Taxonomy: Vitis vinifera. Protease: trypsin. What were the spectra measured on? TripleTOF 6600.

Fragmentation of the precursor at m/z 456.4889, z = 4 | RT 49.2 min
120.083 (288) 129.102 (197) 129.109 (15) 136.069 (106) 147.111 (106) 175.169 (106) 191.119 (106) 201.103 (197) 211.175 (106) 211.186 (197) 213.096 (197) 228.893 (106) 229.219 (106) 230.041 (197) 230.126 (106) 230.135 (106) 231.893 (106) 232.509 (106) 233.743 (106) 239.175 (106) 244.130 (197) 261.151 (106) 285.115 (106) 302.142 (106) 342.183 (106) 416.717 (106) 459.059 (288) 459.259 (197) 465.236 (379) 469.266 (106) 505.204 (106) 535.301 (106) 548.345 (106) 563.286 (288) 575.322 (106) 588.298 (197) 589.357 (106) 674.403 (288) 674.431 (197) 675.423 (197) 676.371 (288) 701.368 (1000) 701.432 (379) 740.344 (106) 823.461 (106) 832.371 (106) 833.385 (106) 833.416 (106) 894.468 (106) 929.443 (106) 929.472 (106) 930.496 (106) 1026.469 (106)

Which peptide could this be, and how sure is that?
GYDKVIFAPMLEFHR (very strong, 99%)

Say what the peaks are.
459.259 y3 +FHR
230.126 y3^2
588.298 y4 +E
701.368 y5 +L
416.717 y6^2 +M
929.472 y7 +P
465.236 y7^2
563.286 b5
676.371 b6 +I
823.461 b7 +F
894.468 b8 +A
342.183 y5-H2O^2
120.083 immonium F

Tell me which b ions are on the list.
b5, b6, b7 and b8.

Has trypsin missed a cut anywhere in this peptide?
The number of missed sites is 1: after K4.

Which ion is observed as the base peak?
Peak m/z 701.368 -> y5: the last 5 residues (LEFHR), charge 1+.

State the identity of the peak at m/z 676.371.
m/z 676.371 is labelled b6, which refers to the first 6 residues (GYDKVI), charge 1+.